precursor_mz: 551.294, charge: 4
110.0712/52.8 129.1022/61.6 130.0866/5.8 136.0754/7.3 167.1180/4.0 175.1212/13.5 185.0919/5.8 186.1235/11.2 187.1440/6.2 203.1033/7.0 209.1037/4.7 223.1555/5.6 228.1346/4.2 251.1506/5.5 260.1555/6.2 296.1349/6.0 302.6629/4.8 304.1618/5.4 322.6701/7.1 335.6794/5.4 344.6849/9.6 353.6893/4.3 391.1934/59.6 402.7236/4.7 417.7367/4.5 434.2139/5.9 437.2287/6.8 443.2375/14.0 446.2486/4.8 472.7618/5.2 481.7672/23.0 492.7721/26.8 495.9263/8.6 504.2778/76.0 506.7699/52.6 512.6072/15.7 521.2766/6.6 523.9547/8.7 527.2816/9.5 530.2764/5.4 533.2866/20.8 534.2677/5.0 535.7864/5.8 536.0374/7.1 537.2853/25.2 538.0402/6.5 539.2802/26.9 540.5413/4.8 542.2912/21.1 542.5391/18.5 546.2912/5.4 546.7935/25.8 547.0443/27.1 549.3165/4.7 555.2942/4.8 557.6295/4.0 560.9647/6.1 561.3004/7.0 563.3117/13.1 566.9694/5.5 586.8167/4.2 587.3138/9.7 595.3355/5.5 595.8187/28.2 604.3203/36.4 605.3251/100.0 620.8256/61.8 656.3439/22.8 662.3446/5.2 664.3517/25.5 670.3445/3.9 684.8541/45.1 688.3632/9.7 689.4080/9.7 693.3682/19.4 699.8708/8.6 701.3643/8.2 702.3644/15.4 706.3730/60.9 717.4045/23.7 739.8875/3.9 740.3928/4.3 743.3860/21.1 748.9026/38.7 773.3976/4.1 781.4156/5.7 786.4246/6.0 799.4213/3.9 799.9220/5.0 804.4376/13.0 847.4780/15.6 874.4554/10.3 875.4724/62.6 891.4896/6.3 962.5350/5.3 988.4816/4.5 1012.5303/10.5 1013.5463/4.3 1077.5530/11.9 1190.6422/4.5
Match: YRNIGISAHIDAGKTTLSER - 90%
Modified residues: none | Elemental formula: C94H156N30O31 | Monoisotopic mass: 2201.1553 Da | Cleavages seen: 16 of 19 | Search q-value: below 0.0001 | Protein: Elongation factor G (fusA, B2UMU2) | Protein's organism: Akkermansia muciniphila | Neutral mass: 2201.147 Da
Assigned peaks: H immonium = 110.07, Y immonium = 136.08, y1 = 175.12, TT-H2O internal = 185.09, GK internal = 186.12, TT internal = 203.10, AH internal = 209.10, HI-CO internal = 223.16, NI internal = 228.13, HI internal = 251.15, SAH internal = 296.13, b5 2+ = 302.66, y2 = 304.16, y6-H2O 2+ = 344.68, y6 2+ = 353.69, y3 = 391.19, b7 2+ = 402.72, y7 2+ = 417.74, b3 = 434.21, y12 3+ = 443.24, y8 2+ = 446.25, y9-H2O 2+ = 472.76, y9 2+ = 481.77, y14 3+ = 495.93, y4 = 504.28, b9 2+ = 506.77, b4-NH3 = 530.28, b15 3+ = 533.29, y10 2+ = 539.28, prec-H2O 4+ = 546.79, prec-NH3 4+ = 547.04, b10 2+ = 563.31, b16 3+ = 566.97, y11-H2O 2+ = 586.82, y5-H2O = 587.31, y11 2+ = 595.82, b5 = 604.32, y5 = 605.33, b11 2+ = 620.83, b12 2+ = 656.34, y12 2+ = 664.35, b13 2+ = 684.85, y6-H2O = 688.36, a6 = 689.41, y13 2+ = 699.87, y6 = 706.37, b6 = 717.40, b14-NH3 2+ = 740.39, y14 2+ = 743.39, b14 2+ = 748.90, b7-H2O = 786.42, b15 2+ = 799.42, y15 2+ = 799.92, b7 = 804.44, a8 = 847.48, y8-NH3 = 874.46, b8 = 875.47, y8 = 891.49, y9 = 962.54, b9 = 1012.53, y10 = 1077.55, y11 = 1190.64

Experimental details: This one is from Akkermansia muciniphila ATCC BAA-835. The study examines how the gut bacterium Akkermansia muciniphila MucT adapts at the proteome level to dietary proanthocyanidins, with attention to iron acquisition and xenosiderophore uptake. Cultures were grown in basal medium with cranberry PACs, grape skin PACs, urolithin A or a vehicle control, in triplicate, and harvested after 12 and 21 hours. Recorded for this sample: strain: MucT (ATCC BAA-835); material: cells; medium: basal medium; treatment: vehicle control; time: 12 h. The digestion used trypsin. Fragmentation was carried out by HCD, with Orbitrap Exploris 480 as the instrument.